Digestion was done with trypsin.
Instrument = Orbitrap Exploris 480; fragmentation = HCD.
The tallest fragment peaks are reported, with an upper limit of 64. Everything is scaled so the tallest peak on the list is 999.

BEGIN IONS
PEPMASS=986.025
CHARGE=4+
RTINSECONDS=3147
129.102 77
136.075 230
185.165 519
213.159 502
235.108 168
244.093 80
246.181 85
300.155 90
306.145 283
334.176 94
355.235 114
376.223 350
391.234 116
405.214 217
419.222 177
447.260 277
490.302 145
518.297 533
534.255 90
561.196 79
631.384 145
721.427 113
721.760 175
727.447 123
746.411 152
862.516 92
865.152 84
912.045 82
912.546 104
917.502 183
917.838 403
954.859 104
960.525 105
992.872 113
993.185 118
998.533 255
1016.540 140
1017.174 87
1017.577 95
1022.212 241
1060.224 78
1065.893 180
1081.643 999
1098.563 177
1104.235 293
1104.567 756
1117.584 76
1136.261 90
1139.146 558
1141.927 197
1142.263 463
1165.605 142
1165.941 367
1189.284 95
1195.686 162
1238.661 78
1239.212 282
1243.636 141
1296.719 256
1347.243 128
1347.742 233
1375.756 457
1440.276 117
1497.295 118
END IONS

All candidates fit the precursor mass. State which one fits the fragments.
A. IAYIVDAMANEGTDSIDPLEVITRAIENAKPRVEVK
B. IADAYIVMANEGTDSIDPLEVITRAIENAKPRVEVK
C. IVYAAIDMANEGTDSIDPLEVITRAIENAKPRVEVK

(C)
The b and y ion matches total 21 for A, 23 for B and 31 for C.

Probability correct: 0.99
Marked peaks: 129.102 is y1-H2O, 136.075 is Imm-Y, 185.165 is a2, 213.159 is b2, 235.108 is int(YA), 244.093 is int(NE), 246.181 is y2, 300.155 is int(AID), 306.145 is int(YAA), 334.176 is int(VYA), 376.223 is b3, 405.214 is int(VYAA), 447.260 is b4, 490.302 is a5, 518.297 is b5, 631.384 is b6, 721.427 is y19^3, 721.760 is y19^3 isotope, 727.447 is y6, 746.411 is b7, 862.516 is y15^2, 912.045 is y16^2, 912.546 is y16^2 isotope, 917.502 is y25^3, 917.838 is y25^3 isotope, 960.525 is y26^3, 998.533 is y27^3, 1022.212 is y28^3, 1065.893 is y29^3, 1081.643 is y19^2, 1104.235 is y30^3, 1104.567 is b31^3, 1139.146 is y20^2, 1141.927 is y31^3, 1142.263 is y31^3 isotope, 1165.605 is y32^3, 1165.941 is y32^3 isotope, 1189.284 is y33^3, 1195.686 is y21^2, 1239.212 is y22^2, 1243.636 is y34^3, 1296.719 is y23^2, 1347.243 is y24^2, 1347.742 is y24^2 isotope, 1375.756 is y25^2, 1440.276 is y26^2, 1497.295 is y27^2